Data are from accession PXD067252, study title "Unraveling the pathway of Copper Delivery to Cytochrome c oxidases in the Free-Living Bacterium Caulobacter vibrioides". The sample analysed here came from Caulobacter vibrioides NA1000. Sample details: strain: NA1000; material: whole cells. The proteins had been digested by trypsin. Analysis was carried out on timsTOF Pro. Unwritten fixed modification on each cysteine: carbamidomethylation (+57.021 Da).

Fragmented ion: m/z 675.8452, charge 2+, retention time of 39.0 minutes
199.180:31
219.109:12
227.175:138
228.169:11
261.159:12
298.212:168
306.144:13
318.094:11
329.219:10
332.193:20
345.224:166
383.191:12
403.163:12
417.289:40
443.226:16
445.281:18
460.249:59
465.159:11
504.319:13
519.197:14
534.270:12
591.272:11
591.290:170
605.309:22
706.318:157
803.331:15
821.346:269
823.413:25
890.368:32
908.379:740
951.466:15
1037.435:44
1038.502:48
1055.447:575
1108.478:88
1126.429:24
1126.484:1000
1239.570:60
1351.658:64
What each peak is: y4 = 534.270, y5 = 605.309, y7 = 823.413, y9 = 951.466, y10 = 1038.502, b4-NH3 = 383.191
Peptide: AQLSGAFAAMDLR
Assignment confidence: high, 90%
Modifications: none; Chemical formula: C58H95N17O18S; Calculated monoisotopic mass: 1349.6762 Da; Precursor mass error: -0.2 ppm; Protein's organism: Caulobacter vibrioides; Neutral mass: 1349.676 Da
Probable second peptide in the scan: LIAFSDDMDGLR/2 at m/z 676.83, with b2 = 227.175, b3 = 298.212, y3 = 345.224, b4 = 445.281, y4 = 460.249, y5 = 591.290, y6 = 706.318, y7 = 821.346, y8 = 908.379, y9 = 1055.447, y10 = 1126.484, y11 = 1239.570